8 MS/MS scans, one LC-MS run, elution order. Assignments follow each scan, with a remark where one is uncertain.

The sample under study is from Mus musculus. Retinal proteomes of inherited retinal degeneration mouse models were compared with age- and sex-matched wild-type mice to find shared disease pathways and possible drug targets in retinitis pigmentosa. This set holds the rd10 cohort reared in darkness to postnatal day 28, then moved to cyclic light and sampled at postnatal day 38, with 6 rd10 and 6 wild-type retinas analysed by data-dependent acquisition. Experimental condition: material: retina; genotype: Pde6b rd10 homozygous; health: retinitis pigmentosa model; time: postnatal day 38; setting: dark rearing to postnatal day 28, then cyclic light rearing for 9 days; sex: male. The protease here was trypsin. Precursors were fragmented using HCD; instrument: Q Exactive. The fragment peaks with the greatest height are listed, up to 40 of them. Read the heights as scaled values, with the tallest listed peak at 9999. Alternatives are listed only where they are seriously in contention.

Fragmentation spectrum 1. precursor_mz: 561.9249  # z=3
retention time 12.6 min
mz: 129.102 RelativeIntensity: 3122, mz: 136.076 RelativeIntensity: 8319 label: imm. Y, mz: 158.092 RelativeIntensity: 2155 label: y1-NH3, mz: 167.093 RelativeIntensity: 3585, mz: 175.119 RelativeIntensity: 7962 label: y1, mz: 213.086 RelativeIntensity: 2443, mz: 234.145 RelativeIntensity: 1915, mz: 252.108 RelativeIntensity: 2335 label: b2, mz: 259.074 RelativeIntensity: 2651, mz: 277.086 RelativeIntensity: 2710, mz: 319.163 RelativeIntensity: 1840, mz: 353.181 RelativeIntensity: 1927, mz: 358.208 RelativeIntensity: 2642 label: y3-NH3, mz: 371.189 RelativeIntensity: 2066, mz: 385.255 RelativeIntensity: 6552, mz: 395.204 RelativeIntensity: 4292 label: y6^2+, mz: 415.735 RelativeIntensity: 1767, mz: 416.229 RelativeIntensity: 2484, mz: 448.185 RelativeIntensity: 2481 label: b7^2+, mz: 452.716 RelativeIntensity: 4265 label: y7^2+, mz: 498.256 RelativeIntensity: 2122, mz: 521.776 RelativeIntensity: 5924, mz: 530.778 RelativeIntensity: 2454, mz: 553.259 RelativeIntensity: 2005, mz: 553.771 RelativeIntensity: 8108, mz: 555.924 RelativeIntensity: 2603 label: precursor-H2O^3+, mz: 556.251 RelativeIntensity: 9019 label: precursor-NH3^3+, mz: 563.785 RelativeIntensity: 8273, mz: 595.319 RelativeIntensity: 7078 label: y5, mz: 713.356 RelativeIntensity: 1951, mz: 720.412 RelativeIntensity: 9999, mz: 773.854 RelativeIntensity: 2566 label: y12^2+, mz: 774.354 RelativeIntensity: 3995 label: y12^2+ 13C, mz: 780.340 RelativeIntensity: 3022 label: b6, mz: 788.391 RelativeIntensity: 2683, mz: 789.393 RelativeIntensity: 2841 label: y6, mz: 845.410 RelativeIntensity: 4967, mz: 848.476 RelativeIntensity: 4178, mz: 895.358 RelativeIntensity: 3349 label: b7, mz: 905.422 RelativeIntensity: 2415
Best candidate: HNERQDDH(+57.02)GYISR, probability 75%

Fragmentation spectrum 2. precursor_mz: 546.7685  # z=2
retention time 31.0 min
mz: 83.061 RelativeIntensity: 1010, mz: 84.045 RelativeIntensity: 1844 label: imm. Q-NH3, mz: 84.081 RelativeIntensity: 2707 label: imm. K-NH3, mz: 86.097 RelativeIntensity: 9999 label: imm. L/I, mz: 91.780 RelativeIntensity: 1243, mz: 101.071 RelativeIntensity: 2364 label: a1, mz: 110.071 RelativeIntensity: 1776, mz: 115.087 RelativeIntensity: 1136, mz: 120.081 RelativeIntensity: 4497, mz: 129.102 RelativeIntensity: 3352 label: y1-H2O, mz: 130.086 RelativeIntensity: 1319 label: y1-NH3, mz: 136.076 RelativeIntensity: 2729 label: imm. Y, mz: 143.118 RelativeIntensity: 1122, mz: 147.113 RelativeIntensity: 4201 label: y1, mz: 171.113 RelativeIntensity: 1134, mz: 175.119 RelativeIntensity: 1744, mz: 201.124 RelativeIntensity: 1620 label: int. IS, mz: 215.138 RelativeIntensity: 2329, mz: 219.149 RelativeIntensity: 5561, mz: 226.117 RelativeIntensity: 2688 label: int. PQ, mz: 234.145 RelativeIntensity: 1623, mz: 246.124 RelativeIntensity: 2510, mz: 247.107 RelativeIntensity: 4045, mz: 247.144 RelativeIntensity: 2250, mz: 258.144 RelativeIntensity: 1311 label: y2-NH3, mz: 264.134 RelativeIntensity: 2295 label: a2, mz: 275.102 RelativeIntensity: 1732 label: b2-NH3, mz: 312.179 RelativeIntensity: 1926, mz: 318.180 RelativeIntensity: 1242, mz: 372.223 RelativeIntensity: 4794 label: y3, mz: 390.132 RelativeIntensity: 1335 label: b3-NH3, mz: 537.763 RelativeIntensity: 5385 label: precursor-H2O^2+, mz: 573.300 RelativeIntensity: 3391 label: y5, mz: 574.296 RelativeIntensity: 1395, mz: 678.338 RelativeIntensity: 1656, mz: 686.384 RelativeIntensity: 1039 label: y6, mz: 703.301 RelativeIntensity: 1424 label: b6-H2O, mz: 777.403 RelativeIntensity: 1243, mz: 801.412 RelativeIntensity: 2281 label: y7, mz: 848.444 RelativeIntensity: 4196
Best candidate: QYDISNPQK, probability 99%
PTMs: none

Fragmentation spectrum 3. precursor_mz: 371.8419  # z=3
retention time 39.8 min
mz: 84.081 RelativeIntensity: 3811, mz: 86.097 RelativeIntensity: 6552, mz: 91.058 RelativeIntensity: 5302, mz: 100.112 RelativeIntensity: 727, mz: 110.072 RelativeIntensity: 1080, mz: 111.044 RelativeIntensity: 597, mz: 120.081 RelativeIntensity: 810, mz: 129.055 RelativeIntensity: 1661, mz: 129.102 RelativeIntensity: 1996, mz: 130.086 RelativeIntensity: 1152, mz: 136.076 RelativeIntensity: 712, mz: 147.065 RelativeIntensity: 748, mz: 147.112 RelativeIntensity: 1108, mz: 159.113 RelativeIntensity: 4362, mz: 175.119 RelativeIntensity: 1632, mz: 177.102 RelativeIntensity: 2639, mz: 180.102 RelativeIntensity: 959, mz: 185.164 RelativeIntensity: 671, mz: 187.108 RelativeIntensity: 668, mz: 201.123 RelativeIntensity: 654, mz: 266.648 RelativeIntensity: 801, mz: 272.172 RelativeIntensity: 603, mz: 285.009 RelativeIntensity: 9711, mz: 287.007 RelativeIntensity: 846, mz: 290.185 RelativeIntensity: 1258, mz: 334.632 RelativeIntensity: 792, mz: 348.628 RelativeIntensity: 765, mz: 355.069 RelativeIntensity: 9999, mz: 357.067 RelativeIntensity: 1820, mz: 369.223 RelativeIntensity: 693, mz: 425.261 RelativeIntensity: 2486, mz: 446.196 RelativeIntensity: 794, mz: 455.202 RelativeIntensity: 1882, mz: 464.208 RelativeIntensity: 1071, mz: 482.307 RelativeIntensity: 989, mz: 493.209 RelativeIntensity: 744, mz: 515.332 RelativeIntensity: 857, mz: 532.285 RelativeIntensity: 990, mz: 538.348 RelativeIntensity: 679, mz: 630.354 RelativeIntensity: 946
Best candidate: no confident match

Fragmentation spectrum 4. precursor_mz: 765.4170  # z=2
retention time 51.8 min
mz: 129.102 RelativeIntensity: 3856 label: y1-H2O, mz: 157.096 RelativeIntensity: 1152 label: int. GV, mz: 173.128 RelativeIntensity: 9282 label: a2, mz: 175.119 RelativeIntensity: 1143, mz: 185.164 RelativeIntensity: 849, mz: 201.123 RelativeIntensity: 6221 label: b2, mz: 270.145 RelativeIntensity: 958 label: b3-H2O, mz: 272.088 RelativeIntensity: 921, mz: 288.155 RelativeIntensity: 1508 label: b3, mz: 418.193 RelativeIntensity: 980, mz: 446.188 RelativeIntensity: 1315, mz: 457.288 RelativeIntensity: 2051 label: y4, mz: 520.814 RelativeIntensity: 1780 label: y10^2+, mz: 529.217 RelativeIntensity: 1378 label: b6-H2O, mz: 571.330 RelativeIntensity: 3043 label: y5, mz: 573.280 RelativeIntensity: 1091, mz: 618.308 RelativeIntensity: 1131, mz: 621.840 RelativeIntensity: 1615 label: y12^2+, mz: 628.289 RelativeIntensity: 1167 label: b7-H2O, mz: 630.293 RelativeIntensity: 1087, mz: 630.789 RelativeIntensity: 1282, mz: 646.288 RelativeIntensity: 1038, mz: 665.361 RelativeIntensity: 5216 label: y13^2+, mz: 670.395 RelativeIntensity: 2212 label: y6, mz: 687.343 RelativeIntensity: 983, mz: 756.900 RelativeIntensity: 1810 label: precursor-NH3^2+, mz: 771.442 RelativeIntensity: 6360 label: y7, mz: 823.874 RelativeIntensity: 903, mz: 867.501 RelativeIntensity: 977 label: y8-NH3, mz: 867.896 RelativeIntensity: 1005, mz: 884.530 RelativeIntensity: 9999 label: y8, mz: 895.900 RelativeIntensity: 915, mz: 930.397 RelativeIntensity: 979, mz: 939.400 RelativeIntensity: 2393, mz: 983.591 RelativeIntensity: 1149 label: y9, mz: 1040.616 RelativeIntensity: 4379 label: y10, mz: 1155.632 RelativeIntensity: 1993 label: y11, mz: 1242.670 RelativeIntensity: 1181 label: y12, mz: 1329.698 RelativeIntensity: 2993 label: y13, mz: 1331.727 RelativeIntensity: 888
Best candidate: SLSSDGVLTVNGPRK, probability 99%
PTMs: none | From protein: Alpha-crystallin B chain (Cryab, P23927)

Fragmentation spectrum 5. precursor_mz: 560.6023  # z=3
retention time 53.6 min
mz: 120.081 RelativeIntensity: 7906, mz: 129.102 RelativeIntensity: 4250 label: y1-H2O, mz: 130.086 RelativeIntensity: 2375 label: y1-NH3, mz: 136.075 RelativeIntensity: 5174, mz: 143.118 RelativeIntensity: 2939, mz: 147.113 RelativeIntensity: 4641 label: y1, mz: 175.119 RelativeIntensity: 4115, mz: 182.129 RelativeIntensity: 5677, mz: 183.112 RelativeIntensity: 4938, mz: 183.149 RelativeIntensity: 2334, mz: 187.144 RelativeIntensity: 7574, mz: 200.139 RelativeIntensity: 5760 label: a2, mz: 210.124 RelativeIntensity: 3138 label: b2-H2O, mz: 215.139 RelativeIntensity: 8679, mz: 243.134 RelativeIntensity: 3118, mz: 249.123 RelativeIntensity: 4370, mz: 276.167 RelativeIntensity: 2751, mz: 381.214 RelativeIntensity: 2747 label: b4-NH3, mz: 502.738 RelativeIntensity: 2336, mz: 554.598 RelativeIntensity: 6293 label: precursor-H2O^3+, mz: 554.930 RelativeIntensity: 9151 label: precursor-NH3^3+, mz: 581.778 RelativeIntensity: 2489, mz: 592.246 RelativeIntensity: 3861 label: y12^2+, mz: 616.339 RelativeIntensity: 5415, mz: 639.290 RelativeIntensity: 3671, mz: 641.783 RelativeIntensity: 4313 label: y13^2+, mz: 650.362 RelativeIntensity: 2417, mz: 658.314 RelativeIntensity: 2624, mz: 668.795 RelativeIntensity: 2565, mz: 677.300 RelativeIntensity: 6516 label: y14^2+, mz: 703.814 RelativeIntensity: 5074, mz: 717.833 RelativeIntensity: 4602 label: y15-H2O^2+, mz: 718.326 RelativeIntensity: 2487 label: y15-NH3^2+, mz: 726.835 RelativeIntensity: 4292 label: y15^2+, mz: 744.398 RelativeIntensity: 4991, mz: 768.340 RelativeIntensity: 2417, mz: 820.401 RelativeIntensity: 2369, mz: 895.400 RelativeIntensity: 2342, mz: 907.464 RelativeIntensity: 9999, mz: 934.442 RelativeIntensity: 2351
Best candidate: QVVAVTGDGTNDGPALK with a calcium ion in place of two protons (+37.947 Da); the site is not settled, probability 40%

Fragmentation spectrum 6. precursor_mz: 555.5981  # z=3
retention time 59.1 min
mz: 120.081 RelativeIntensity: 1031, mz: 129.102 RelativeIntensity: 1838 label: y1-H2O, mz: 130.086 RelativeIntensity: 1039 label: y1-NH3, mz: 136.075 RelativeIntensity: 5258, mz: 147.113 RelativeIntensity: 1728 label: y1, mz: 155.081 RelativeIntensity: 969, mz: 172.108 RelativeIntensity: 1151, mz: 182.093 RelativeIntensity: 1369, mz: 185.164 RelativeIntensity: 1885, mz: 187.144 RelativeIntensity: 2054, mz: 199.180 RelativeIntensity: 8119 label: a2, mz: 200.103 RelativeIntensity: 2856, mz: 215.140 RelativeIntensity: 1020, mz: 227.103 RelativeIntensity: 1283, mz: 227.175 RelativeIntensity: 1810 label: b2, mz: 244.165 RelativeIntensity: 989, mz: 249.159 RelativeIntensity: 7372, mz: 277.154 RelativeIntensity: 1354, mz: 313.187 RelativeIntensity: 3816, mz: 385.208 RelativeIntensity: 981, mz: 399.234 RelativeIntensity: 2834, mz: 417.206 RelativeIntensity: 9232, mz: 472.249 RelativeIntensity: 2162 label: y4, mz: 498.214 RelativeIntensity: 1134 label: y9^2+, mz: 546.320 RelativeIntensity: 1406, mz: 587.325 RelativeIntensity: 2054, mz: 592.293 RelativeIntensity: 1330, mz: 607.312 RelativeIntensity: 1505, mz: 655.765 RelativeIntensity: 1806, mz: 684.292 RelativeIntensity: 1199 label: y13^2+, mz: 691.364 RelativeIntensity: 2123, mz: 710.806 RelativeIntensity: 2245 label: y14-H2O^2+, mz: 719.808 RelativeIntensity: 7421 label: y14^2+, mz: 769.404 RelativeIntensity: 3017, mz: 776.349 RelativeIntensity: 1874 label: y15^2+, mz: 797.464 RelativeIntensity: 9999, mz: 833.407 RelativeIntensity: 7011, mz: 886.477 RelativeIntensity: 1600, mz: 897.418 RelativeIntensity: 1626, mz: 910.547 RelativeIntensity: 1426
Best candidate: LIASVADDEAAVPNNK + a calcium ion in place of two protons (+37.947 Da) (site open), probability 40%

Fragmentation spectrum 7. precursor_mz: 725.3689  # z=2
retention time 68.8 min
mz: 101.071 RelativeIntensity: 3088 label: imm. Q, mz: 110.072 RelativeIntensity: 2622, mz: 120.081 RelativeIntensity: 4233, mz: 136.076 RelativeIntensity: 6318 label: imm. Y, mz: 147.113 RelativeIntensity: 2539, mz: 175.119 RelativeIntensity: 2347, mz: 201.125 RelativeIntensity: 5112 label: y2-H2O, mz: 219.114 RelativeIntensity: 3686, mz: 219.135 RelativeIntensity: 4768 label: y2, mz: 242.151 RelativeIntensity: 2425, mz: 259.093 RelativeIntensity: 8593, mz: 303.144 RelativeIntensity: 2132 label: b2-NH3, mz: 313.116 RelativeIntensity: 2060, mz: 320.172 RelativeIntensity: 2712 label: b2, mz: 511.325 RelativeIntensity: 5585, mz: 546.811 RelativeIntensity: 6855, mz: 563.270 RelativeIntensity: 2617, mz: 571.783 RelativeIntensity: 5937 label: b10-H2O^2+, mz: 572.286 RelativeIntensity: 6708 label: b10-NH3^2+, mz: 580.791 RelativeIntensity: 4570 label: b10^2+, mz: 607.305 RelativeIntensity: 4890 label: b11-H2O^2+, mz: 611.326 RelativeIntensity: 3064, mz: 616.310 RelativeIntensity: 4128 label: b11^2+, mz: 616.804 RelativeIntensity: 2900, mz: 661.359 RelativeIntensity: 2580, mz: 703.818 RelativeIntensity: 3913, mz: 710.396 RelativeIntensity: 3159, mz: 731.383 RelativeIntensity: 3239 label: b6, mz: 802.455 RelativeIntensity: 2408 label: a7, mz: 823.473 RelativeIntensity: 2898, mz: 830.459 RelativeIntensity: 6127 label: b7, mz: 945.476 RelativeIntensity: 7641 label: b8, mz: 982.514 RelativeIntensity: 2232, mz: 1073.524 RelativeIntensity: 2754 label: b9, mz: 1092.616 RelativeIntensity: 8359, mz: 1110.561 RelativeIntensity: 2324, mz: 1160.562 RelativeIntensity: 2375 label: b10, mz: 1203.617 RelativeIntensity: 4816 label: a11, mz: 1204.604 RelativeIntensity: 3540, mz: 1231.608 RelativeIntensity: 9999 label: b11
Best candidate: YRLPSNVDQSALS, probability 99%
PTMs: none | From protein: Alpha-crystallin A chain (Cryaa, P24622)

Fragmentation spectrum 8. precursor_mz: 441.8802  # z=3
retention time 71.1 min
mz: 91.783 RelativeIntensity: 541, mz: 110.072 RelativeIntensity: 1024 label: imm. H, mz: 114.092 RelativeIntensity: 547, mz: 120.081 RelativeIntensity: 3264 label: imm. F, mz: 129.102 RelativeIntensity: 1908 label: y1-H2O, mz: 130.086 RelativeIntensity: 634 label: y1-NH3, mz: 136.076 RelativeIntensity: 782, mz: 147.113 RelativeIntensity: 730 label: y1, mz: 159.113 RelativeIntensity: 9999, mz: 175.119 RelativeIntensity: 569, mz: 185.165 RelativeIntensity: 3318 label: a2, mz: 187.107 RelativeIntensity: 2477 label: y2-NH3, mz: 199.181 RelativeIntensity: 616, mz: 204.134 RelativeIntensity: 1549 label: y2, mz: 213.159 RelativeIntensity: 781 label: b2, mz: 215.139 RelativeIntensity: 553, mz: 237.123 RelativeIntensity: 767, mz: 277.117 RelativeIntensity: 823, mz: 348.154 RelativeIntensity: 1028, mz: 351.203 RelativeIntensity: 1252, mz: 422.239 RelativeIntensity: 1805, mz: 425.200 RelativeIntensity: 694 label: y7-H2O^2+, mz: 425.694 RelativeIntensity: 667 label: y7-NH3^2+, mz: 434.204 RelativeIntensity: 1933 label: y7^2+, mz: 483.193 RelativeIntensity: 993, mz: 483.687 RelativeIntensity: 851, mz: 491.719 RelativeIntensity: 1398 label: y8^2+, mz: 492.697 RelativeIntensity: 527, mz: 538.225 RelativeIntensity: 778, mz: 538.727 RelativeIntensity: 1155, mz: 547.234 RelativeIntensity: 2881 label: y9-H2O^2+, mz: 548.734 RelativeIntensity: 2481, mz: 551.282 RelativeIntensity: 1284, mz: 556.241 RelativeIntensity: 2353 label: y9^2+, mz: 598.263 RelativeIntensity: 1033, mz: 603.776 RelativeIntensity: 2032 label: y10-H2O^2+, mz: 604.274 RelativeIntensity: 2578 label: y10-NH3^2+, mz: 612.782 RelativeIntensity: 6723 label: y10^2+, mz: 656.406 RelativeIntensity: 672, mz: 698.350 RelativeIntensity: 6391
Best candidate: VLEDFVEIHGK and a calcium ion in place of two protons (+37.947 Da), position not fixed by the fragments, probability 90%
From protein: Alpha-crystallin A chain (Cryaa, P24622)